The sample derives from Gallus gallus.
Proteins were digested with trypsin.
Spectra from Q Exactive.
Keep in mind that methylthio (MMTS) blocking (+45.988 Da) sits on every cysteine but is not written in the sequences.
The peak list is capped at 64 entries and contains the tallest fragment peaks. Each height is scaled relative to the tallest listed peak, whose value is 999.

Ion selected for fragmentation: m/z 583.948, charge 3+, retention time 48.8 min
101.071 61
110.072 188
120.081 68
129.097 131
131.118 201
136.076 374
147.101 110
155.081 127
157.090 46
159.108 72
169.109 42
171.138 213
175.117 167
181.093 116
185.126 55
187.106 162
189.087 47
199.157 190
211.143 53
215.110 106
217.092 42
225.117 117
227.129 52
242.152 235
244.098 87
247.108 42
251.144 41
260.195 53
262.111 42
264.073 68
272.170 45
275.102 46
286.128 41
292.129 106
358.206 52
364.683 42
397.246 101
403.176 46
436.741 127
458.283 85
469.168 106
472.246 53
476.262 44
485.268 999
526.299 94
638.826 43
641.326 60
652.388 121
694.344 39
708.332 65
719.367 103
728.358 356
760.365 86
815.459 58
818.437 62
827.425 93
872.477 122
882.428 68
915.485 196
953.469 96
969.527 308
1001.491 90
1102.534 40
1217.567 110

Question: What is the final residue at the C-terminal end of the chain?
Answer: Lysine, K.

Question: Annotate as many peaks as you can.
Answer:
| m/z | ion |
|---|---|
| 260.20 | y2 +LK |
| 526.30 | y4 +EH |
| 641.33 | y5 +D |
| 728.36 | y6 +S |
| 364.68 | y6++ |
| 827.43 | y7 +V |
| 1001.49 | y9 +SS |
| 1102.53 | y10 +T |
| 1217.57 | y11 +D |
| 242.15 | b2 +LQ |
| 469.17 | internal-SDEH |
| 101.07 | immonium Q |
| 110.07 | immonium H |
| 136.08 | immonium Y |

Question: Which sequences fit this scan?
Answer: LQYQDTSSVSDEHLK - 99%

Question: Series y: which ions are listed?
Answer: y2, y4, y5, y6, y7, y9, y10 and y11.

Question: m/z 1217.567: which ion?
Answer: The peak at m/z 1217.567 is y11: the last 11 residues (DTSSVSDEHLK), charge 1+.

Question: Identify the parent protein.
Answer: phosphatidylinositol-3,4,5-trisphosphate 5-phosphatase (INPP5D, A0A8V0ZTL7), residues 167 to 181.

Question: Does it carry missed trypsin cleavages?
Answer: There are none.